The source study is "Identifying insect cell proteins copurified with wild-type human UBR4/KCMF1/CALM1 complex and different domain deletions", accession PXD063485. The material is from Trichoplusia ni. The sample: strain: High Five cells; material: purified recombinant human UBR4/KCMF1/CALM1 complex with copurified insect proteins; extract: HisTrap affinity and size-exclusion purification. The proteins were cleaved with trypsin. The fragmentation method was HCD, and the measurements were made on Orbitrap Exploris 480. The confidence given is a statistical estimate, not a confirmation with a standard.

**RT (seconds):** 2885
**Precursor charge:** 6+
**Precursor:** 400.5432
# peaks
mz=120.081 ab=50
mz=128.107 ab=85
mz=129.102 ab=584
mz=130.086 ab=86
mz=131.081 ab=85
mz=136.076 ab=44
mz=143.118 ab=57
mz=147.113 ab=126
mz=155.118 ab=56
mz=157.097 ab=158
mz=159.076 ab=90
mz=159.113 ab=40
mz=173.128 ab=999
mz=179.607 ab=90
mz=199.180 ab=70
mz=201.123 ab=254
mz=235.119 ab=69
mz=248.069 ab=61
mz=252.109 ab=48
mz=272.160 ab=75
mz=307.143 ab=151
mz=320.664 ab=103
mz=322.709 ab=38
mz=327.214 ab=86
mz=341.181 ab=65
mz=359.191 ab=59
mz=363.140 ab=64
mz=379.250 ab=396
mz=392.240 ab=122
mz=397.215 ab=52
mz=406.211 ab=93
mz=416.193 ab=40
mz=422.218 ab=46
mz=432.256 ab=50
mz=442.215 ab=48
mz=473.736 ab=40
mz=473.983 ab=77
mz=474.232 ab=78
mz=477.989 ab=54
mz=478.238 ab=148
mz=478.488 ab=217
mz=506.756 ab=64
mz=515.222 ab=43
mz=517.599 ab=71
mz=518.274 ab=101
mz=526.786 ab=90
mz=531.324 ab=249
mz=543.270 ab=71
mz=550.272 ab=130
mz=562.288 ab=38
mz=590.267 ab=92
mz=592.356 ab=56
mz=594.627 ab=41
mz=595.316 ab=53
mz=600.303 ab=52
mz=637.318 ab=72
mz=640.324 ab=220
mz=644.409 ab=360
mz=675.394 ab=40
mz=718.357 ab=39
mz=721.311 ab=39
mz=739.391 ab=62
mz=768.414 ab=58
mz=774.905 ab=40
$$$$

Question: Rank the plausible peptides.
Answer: TVASLQNHLNMHNGIKPHVC[+57.0215]K (0.99)

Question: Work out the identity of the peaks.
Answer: 147.11 (y1+) | 307.14 (y2+) | 406.21 (y3+) | 543.27 (y4+) | 640.32 (y5+) | 320.66 (y5++) | 768.41 (y6+) | 526.79 (y9++) | 595.32 (y10++) | 397.22 (y10+++) | 562.29 (y14+++) | 600.30 (y15+++) | 201.12 (b2+) | 272.16 (b3+) | 359.19 (b4+) | 129.10 (y1-H2O+) | 130.09 (y1-NH3+) | 518.27 (y9-NH3++) | 341.18 (b4-H2O+) | 173.13 (a2+)

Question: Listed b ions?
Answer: b2, b3 and b4.

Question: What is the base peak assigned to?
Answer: At m/z 173.128: a2+, corresponding to the first 2 residues (TV), charge 1+, minus CO.